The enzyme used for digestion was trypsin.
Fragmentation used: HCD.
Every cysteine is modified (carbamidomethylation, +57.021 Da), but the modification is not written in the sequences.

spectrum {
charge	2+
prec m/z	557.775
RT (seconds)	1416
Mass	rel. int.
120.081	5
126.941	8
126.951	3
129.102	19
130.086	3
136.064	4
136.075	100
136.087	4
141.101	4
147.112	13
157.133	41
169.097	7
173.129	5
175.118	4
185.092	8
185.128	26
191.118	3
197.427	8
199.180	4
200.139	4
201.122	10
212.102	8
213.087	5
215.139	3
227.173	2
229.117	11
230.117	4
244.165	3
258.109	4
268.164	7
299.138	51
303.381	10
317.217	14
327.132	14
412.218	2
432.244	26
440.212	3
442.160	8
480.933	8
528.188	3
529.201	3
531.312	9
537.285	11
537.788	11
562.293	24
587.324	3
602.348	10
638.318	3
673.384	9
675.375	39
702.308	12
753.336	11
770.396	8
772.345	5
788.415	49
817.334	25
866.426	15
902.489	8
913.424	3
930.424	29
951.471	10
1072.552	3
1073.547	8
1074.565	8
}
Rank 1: YYDAAVN(deam)GIK
Confidence: very strong, 99%
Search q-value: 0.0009
Protein: Putative aminopeptidase W07G4.4 (lap-2, A0A2B4RFL7)
Residues: 106-115
Species: Stylophora pistillata
Measured neutral mass: 1113.535 Da
Residues whose order the peaks leave open: G8-I9
Peaks accounted for: {"Imm-Y": 136.075, "a2": 299.138, "y8": 788.415, "y4": 432.244, "y1-H2O": 129.102, "b2": 327.132, "y3": 317.217, "y1": 147.112, "y6": 602.348, "y9": 951.471, "y5": 531.312, "y7": 673.384, "b3": 442.160, "y8-H2O": 770.396, "DAA internal": 258.109, "y1-NH3": 130.086}